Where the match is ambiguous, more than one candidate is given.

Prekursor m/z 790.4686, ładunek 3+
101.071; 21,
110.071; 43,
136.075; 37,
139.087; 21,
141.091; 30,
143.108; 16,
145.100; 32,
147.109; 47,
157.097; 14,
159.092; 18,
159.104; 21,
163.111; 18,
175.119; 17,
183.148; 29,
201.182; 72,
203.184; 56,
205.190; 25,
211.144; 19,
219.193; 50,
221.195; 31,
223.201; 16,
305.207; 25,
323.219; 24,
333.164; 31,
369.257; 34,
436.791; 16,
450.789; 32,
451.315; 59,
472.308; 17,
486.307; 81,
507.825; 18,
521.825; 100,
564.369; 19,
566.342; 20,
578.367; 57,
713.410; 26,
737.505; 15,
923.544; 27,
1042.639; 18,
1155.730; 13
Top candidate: [iTRAQ8plex]-K[iTRAQ8plex]YAALYQPLFDK[iTRAQ8plex], probability 0.99
Calculated mass: 2368.3923 Da | Cleavages seen: 9 of 11
Matched peaks:
451.315: y1+
566.342: y2+
713.410: y3+
923.544: y5+
737.505: b1+
369.257: b1++
450.789: b2++
486.307: b3++
1042.639: b4+
521.825: b4++
1155.730: b5+
578.367: b5++
183.148: int. PL-CO
211.144: int. PL
101.071: immonium Q
136.075: immonium Y

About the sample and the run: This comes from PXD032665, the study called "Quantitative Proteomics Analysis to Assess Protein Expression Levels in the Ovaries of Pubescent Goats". Sample source (organism): Capra hircus. Digestion of the proteins employed trypsin. Measurements were performed with Q Exactive HF as the instrument.